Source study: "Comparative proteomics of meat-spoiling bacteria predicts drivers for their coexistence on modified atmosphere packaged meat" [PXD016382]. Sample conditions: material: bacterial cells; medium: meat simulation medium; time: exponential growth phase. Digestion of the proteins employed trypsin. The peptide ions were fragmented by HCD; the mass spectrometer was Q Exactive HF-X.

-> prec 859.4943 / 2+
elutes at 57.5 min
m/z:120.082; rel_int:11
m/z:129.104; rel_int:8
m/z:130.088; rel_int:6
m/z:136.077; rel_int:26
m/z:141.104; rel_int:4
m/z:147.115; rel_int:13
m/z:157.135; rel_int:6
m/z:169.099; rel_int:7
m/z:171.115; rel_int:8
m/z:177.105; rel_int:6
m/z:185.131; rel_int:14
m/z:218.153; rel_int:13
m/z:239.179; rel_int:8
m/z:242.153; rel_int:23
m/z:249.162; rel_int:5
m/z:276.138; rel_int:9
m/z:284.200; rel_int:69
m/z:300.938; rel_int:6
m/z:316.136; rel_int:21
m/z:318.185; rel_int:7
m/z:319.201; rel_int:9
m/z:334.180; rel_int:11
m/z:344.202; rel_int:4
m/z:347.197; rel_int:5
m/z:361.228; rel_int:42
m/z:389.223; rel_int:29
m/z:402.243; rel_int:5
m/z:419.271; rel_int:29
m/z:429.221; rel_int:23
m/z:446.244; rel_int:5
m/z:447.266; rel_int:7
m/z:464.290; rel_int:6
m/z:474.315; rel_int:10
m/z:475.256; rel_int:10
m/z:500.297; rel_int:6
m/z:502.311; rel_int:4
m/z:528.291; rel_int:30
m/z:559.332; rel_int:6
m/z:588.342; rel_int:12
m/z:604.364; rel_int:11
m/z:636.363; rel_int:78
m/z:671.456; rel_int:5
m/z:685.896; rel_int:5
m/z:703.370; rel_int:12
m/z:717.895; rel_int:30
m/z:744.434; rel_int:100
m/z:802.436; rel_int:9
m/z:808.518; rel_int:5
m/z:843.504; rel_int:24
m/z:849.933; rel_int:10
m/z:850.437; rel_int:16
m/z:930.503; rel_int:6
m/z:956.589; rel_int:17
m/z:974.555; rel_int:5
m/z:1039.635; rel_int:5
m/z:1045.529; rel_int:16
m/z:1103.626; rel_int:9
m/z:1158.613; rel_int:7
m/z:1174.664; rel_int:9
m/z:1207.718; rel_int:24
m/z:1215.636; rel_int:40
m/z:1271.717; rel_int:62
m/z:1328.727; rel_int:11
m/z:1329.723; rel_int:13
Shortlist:
1. LGLYPAM(+15.99)LVPNTLTAK [99%]
Modifications: oxidation on M7
Mass error: +14.9 ppm
Intensity explained: 62%
Bond coverage: 11 of 15
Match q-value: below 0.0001
Observed mass: 1716.974 Da
Peak annotations: y1-H2O = 129.10, y1-NH3 = 130.09, Y immonium = 136.08, internal PA-CO = 141.10, y1 = 147.12, internal PA = 169.10, b2 = 171.12, y2 = 218.15, b3 = 284.20, internal PAM(+15.99) = 316.14, y3 = 319.20, internal GLY = 334.18, a4 = 419.27, internal PAM(+15.99)L = 429.22, b4 = 447.27, internal PAM(+15.99)LV = 528.29, y12-CH4SO^2 = 604.36, y12^2 = 636.36, y13-CH4SO^2 = 685.90, y13^2 = 717.90, y7 = 744.43, y8 = 843.50, y9 = 956.59, b9 = 974.56, y10 = 1103.63, y11 = 1174.66, y12-CH4SO = 1207.72, y12 = 1271.72
Likely interfering peptide: LAGFIGLDQVDIQEAK, 2+, precursor 858.97. Ions: b2 = 185.13, b3 = 242.15, y3 = 347.20, b4 = 389.22, y4 = 475.26, b5 = 502.31, b6 = 559.33, y5 = 588.34, y6 = 703.37, y7 = 802.44, y8 = 930.50, y9 = 1045.53, y10 = 1158.61, y11 = 1215.64, y12 = 1328.73